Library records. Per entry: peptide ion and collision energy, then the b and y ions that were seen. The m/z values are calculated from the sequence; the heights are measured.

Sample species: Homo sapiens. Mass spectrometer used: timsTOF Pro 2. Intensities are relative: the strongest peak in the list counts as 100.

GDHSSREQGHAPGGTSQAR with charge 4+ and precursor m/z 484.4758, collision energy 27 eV
310.115 73 b3
387.199 63 y8++
449.194 69 b8++
461.247 100 y4
477.705 83 b9++
546.234 63 b10++
562.294 71 y5
619.316 26 y6
676.337 27 y7
769.322 45 b7
773.390 71 y8
897.381 27 b8
954.402 13 b9
1091.461 27 b10

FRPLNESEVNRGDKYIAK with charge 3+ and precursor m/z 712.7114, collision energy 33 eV
304.177 36 b2
331.234 41 y3
622.392 31 y5
690.367 49 y12++
757.399 60 b6
757.871 40 b13++
903.450 81 b15++
916.979 100 y16++
959.992 67 b16++
973.474 16 b8
995.511 33 b17++

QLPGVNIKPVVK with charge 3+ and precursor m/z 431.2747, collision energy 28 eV
246.181 90 y2
339.203 17 b3
342.244 21 y6++
345.250 40 y3
399.266 31 y7++
442.302 100 y4
477.311 52 y9++
495.293 16 b5
525.837 41 y10++
570.397 65 y5
683.481 40 y6
797.524 64 y7

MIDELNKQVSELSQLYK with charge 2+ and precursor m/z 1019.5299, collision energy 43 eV
310.176 87 y2
423.260 31 y3
489.201 37 b4
551.319 83 y4
602.285 100 b5
638.351 13 y5
751.435 38 y6
880.477 52 y7
967.509 15 y8
972.482 11 b8
1071.550 26 b9
1287.625 55 b11
1400.709 47 b12

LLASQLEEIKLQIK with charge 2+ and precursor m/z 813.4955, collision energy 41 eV
227.175 100 b2
388.255 90 y3
501.340 12 y4
513.303 36 b5
626.387 30 b6
629.434 62 y5
871.561 61 y7
884.472 27 b8
1000.604 53 y8
1113.688 30 y9
1238.735 28 b11
1366.794 54 b12
1399.816 42 y12

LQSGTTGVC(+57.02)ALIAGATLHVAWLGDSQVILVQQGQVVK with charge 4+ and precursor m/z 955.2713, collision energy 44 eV
345.250 34 y3
386.203 18 b4
473.308 61 y4
499.803 98 y9++
530.330 74 y5
556.345 49 y10++
658.388 44 y6
744.389 54 b8
786.447 100 y7
885.515 92 y8
975.456 16 b10
998.599 97 y9
1088.541 34 b11
1111.094 46 b22++
1111.683 16 y10
1210.752 72 y11
1400.720 18 b15
1597.891 26 y15
1614.852 38 b17

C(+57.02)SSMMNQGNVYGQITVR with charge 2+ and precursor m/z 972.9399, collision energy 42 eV
335.102 51 b3
375.235 65 y3
488.319 56 y4
597.183 23 b5
616.378 23 y5
673.399 100 y6
711.226 52 b6
836.462 52 y7
839.284 67 b7
935.531 26 y8
1049.574 14 y9
1106.595 62 y10
1109.417 39 b10
1272.481 74 b11
1457.561 24 b13
1570.645 26 b14

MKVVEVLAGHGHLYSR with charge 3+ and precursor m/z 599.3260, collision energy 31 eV
260.143 18 b2
338.182 91 y5++
359.211 70 b3
425.214 15 y3
435.222 52 y7++
458.280 28 b4
463.733 27 y8++
499.252 87 y9++
538.298 57 y4
555.794 56 y10++
587.322 27 b5
605.328 54 y11++
669.849 54 y12++
675.357 82 y5
686.391 75 b6
719.383 94 y13++
732.379 100 y6
768.918 49 y14++
832.965 27 y15++
869.438 23 y7
926.459 8 y8
997.496 22 y9
1110.580 52 y10
1209.649 38 y11
1338.691 25 y12